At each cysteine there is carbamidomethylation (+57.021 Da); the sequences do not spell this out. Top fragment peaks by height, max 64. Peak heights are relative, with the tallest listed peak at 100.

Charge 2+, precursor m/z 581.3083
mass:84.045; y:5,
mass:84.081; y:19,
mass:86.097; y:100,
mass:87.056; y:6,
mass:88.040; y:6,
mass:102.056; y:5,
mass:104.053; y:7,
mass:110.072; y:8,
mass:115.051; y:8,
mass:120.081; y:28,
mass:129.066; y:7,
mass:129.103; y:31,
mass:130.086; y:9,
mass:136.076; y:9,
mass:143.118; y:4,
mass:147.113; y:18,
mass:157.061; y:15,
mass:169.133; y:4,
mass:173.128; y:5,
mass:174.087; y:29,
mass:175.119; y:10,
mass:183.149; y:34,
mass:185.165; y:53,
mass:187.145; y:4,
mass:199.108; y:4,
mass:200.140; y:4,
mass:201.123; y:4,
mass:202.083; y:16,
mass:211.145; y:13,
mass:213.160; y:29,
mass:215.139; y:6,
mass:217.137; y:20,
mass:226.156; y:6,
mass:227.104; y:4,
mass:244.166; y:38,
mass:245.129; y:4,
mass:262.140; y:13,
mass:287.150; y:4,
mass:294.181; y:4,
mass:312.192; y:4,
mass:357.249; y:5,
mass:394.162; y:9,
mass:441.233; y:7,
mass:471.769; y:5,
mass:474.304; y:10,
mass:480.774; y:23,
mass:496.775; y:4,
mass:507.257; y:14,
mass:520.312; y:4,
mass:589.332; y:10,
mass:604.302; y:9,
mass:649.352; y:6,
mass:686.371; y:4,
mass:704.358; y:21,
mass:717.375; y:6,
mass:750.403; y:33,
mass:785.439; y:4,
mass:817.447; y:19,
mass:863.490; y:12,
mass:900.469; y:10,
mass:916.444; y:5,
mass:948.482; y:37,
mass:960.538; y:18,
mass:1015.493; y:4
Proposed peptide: NSPITEYLPK
Posterior probability: 90%
Chemical formula: C53H84N12O17
Monoisotopic mass: 1160.6077 Da
Error: -4.9 ppm
Matched intensity: 49%
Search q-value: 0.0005
From protein: Ion-translocating oxidoreductase complex subunit C (rnfC, B0MDN1)
Residues: 21-30
Neutral mass: 1160.602 Da
Order not fixed by the main ion series: N1-S2
What each peak is: 147.113 (y1), 244.166 (y2), 357.249 (y3), 520.312 (y4), 649.352 (y5), 750.403 (y6), 863.490 (y7), 960.538 (y8), 480.774 (y8++), 202.083 (b2), 129.103 (y1-H2O), 130.086 (y1-NH3), 226.156 (y2-H2O), 471.769 (y8-H2O++), 87.056 (a1), 174.087 (a2), 294.181 (int. PIT-H2O), 312.192 (int. PIT), 394.162 (int. TEY), 441.233 (int. PITE), 604.302 (int. PITEY), 84.045 (immonium E-H2O), 84.081 (immonium K-NH3), 86.097 (immonium L/I), 102.056 (immonium E), 136.076 (immonium Y)

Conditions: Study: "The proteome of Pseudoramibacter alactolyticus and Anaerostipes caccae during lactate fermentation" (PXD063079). Species listed for the study: Anaerostipes caccae and Pseudoramibacter alactolyticus. Sample conditions: material: cells; time: mid-exponential phase. Digestion of the proteins employed trypsin. Which instrument and fragmentation? Q Exactive and HCD.